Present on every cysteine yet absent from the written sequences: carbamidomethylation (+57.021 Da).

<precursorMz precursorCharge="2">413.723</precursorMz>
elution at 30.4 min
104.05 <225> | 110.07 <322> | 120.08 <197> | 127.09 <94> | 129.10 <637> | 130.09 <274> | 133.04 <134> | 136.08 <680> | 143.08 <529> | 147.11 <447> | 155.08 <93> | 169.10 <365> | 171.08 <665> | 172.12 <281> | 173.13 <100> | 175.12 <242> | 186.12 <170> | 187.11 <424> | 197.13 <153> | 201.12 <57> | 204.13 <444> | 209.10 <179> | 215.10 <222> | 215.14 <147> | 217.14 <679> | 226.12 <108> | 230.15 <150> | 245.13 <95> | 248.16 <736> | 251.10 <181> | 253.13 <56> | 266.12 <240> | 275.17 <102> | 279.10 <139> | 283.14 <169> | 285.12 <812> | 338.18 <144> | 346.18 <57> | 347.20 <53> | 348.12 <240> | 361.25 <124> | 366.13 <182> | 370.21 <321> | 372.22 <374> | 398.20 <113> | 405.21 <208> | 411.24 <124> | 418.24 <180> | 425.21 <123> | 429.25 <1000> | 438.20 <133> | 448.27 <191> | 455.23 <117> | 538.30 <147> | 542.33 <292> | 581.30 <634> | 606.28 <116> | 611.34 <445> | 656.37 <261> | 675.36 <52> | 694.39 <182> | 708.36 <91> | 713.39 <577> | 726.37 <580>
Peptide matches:
1. VDYSITK with an M+1 precursor: 90%
Intensity explained: 31%
Bond coverage: 6 of 6
Neutral mass: 825.431 Da (M+1 peak)
Peak annotations: 129.10 is y(1)-H2O, 130.09 is y(1)-NH3, 136.08 is Y immonium, 147.11 is y(1), 187.11 is a(2), 215.10 is b(2), 230.15 is y(2)-H2O, 248.16 is y(2), 348.12 is int DYS-H2O, 361.25 is y(3), 366.13 is int DYS, 448.27 is y(4), 611.34 is y(5), 708.36 is y(6)-H2O, 726.37 is y(6)
Likely co-fragmented peptide: KGPDGPQK (2+, m/z 413.72): 186.12 is b(2), 275.17 is y(2), 372.22 is y(3), 398.20 is b(4), 429.25 is y(4), 455.23 is b(5)

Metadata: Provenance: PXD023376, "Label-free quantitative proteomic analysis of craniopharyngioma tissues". Sample species: Homo sapiens. Sample conditions: material: tumor tissue; clinical group: papillary craniopharyngioma. Cleavage enzyme: trypsin. Instrument = Q Exactive Plus; fragmentation = HCD.